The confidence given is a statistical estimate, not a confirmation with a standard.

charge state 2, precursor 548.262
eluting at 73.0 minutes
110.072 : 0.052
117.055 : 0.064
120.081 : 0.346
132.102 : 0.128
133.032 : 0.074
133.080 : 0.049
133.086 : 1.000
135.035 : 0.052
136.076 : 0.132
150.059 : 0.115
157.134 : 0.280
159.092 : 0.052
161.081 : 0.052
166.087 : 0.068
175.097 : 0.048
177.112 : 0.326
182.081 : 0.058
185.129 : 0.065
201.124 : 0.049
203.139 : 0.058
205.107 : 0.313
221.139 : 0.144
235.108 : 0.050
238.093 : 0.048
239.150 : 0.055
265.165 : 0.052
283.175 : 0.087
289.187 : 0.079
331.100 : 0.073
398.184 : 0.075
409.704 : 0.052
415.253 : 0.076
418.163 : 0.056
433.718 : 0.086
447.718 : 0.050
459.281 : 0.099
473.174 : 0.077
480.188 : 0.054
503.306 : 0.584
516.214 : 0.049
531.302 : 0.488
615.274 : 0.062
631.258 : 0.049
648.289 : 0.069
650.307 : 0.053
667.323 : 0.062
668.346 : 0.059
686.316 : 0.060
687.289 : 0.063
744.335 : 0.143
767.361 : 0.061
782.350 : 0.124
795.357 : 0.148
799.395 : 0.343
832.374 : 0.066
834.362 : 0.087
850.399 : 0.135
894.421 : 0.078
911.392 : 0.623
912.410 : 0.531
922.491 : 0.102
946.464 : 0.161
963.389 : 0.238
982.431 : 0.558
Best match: LAEDRVDFM
Confidence in the match: 99%
Alternative assignments: -
Chemical formula: C47H74N12O16S; Explained intensity: 28%; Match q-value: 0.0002; Organism: Homo sapiens; Observed mass: 1094.509 Da
Assigned peaks:
m/z 120.081: immonium F
m/z 150.059: y1
m/z 157.134: a2
m/z 185.129: b2
m/z 667.323: y5
m/z 782.350: y6
m/z 799.395: b7
m/z 911.392: y7
m/z 946.464: b8
m/z 982.431: y8

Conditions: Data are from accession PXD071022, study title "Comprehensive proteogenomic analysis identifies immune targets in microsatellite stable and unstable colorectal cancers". Species of origin: Homo sapiens. Sample details: material: primary tumor tissue (rectum); clinical group: rectum adenocarcinoma; extract: HLA class I peptides (W6/32 immunoprecipitation). Protease: none. The spectra were recorded on Orbitrap Ascend.